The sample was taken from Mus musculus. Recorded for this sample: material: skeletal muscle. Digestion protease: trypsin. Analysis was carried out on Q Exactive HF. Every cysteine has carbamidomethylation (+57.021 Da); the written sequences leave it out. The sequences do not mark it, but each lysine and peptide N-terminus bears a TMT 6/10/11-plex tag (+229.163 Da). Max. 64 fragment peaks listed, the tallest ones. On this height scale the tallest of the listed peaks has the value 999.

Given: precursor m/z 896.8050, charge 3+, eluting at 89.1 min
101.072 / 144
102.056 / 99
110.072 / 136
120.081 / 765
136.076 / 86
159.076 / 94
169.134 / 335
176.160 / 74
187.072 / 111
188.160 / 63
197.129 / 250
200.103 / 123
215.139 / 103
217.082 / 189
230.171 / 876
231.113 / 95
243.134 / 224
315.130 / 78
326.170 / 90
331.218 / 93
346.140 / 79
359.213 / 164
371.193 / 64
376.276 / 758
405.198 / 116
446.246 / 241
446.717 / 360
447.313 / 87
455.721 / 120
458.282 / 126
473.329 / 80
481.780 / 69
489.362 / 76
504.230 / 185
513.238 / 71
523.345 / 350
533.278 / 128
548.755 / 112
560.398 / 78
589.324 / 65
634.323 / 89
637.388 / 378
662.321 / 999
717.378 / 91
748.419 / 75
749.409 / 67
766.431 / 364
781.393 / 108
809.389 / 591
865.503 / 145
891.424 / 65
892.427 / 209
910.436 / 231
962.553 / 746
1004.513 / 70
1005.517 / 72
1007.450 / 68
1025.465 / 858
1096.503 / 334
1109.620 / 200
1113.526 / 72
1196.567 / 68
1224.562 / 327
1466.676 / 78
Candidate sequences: {"TDSEFTDAQLEIFPVENFK": 0.99}
Modified residues: only the fixed ones; Molecular formula: C117[13C]8H188N24[15N]2O39; Theoretical neutral mass: 2687.3736 Da; Explained intensity: 81%; Bonds covered: 17 of 18; From protein: AP-4 complex subunit epsilon-1 (Ap4e1, Q80V94); Protein positions: 935-953; Organism: Mus musculus
Peaks accounted for:
101.072 / 144 imm(Q)
102.056 / 99 imm(E)
110.072 / 136 unknown
120.081 / 765 imm(F)
136.076 / 86 unknown
159.076 / 94 internal-DA-CO
169.134 / 335 internal-PV-CO
176.160 / 74 unknown
187.072 / 111 internal-DA
188.160 / 63 unknown
197.129 / 250 internal-PV
200.103 / 123 internal-AQ
215.139 / 103 internal-LE-CO
217.082 / 189 internal-SE
230.171 / 876 intact tag
231.113 / 95 unknown
243.134 / 224 internal-LE
315.130 / 78 internal-DAQ
326.170 / 90 internal-PVE
331.218 / 93 b1
346.140 / 79 unknown
359.213 / 164 unknown
371.193 / 64 internal-QLE
376.276 / 758 y1
405.198 / 116 unknown
446.246 / 241 b2
446.717 / 360 unknown
447.313 / 87 unknown
455.721 / 120 unknown
458.282 / 126 unknown
473.329 / 80 unknown
481.780 / 69 y6^2
489.362 / 76 unknown
504.230 / 185 unknown
513.238 / 71 unknown
523.345 / 350 y2
533.278 / 128 b3
548.755 / 112 unknown
560.398 / 78 unknown
589.324 / 65 unknown
634.323 / 89 a4
637.388 / 378 y3
662.321 / 999 b4
717.378 / 91 unknown
748.419 / 75 y4-H2O
749.409 / 67 y4-NH3
766.431 / 364 y4
781.393 / 108 a5
809.389 / 591 b5
865.503 / 145 y5
891.424 / 65 unknown
892.427 / 209 b6-H2O
910.436 / 231 b6
962.553 / 746 y6
1004.513 / 70 unknown
1005.517 / 72 unknown
1007.450 / 68 b7-H2O
1025.465 / 858 b7
1096.503 / 334 b8
1109.620 / 200 y7
1113.526 / 72 unknown
1196.567 / 68 a9
1224.562 / 327 b9
1466.676 / 78 b11